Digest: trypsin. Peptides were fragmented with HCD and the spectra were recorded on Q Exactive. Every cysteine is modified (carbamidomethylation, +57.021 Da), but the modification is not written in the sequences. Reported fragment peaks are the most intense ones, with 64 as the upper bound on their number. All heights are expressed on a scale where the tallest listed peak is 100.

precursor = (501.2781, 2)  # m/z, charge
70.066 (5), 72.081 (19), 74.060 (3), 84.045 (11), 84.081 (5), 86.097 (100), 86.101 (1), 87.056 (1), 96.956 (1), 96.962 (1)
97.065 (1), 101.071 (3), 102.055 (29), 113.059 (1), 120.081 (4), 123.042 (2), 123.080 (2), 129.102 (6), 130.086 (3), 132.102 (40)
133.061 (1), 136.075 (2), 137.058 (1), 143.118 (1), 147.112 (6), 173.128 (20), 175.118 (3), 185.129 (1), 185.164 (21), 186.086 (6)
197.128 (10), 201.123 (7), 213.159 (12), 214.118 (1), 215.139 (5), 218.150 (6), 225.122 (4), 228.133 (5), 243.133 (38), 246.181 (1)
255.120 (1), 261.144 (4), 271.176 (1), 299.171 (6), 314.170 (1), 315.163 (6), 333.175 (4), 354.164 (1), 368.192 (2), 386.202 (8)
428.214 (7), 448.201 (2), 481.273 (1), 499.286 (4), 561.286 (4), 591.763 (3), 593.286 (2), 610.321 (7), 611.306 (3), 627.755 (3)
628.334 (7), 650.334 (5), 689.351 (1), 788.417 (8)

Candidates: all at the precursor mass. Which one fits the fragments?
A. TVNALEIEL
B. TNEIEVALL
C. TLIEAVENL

Candidate A.

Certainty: 0.99
Explained peaks:
86.10	imm(L/I)
132.10	y1
243.13	y2-H2O
102.06	imm(E)
173.13	a2
72.08	imm(V)
84.05	imm(E-H2O)
386.20	b4
610.32	b6-H2O
428.21	int NALE
201.12	b2
628.33	b6
186.09	int NA
299.17	int NAL
315.16	b3
261.14	y2
499.29	b5
611.31	b6-NH3
74.06	a1
368.19	b4-H2O
87.06	imm(N)
314.17	int ALE
481.27	b5-H2O
214.12	int VN
185.13	int AL